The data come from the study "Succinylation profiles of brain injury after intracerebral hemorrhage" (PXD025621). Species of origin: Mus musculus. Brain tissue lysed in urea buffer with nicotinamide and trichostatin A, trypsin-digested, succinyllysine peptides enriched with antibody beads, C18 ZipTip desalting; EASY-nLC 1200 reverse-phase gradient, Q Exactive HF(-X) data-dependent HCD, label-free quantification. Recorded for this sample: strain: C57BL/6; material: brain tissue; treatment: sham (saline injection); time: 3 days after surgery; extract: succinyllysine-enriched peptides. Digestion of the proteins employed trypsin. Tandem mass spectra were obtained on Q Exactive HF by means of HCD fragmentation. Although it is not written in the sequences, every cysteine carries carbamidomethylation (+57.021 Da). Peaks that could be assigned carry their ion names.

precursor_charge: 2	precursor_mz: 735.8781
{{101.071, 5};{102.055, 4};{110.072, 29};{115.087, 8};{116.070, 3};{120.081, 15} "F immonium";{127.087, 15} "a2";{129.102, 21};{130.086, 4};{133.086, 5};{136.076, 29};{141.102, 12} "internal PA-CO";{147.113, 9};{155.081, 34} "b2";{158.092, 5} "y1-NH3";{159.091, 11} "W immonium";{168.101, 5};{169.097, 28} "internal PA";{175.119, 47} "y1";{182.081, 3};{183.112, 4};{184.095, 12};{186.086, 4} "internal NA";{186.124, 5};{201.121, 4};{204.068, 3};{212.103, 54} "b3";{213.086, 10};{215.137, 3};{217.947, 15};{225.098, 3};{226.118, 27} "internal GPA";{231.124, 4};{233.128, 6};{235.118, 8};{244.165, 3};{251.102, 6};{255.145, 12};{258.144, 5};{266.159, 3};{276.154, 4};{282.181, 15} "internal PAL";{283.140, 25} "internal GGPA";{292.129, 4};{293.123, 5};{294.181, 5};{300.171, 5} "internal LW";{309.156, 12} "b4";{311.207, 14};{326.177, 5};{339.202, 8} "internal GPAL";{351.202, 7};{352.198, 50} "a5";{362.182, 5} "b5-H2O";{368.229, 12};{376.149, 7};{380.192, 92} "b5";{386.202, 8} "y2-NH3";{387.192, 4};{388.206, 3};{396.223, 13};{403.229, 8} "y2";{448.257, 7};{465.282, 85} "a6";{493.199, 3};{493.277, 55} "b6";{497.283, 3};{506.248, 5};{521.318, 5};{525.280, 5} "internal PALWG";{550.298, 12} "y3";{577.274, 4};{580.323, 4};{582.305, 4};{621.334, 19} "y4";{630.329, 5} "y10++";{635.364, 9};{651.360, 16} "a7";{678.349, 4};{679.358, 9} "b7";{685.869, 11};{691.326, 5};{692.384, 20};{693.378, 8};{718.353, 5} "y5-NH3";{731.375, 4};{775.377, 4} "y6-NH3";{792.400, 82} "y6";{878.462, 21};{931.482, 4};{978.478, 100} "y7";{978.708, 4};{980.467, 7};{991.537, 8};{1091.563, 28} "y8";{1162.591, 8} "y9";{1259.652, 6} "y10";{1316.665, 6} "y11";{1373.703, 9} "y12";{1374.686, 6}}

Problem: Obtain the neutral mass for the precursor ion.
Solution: M = (m/z − 1.00728) × 2 = 1469.742 Da.

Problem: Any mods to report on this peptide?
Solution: Yes, list succinylation on K12.

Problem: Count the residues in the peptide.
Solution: Length: 13 residues.

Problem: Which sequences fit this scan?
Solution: PGGPALWGNAFK[Succinyl]R (prob. 0.90)

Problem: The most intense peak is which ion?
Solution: At m/z 978.478: y7, corresponding to the last 7 residues (WGNAFKR), charge 1+.

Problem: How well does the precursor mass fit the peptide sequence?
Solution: The theoretical m/z is 735.8781, which gives an error of +0.1 ppm.

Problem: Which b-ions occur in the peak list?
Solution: b2, b3, b4, b5, b6 and b7.

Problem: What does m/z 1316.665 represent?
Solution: What appears at m/z 1316.665 is y11, namely the last 11 residues (GPALWGNAFKR), charge 1+.